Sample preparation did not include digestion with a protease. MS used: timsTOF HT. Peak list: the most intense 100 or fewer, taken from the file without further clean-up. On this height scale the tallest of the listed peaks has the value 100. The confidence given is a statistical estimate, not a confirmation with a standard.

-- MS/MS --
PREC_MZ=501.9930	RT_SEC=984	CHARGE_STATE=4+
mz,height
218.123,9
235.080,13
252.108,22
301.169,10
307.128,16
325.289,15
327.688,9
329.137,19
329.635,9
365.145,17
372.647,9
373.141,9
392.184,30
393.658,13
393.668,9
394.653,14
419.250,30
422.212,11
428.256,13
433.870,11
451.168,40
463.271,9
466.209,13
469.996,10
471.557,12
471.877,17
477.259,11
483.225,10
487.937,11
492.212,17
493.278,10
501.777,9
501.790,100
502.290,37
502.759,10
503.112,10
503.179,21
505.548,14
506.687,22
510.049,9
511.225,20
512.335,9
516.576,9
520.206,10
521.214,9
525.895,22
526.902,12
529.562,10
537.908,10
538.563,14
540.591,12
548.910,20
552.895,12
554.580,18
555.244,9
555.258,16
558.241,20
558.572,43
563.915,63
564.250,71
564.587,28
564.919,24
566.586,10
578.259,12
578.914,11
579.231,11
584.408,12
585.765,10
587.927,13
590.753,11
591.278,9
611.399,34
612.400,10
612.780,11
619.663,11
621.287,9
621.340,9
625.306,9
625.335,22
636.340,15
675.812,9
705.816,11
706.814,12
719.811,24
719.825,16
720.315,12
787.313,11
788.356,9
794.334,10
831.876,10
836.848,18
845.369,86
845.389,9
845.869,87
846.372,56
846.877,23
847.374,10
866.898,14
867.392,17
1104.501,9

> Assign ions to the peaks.
b13++ 13C = 845.869; b13++ = 845.369; b13+++ 13C = 564.250; b13+++ = 563.915; b13++ 13C2 = 846.372; b7++ = 451.168; b13+++ 13C2 = 564.587; b13+++ 13C3 = 564.919; b13++ 13C3 = 846.877; b2 = 252.108; b8-NH3++ = 506.687; b12+++ = 525.895; b5++ = 329.137; b13-NH3++ = 836.848; b3-H2O = 365.145; a4 = 492.212; b2-NH3 = 235.080; b6++ = 393.658; b11++ = 706.814; b9++ = 579.231; b4 = 520.206; b12++ = 788.356

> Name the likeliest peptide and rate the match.
* NHMHHEDQQVRYNALL, 0.99

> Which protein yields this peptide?
V-type proton ATPase subunit H (Atp6v1h, Q8BVE3), residues 439 to 454.

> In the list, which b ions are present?
b2, b4, b5, b6, b7, b9, b11, b12 and b13.

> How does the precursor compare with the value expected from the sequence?
The error is +2.2 ppm relative to the theoretical m/z of 501.9919.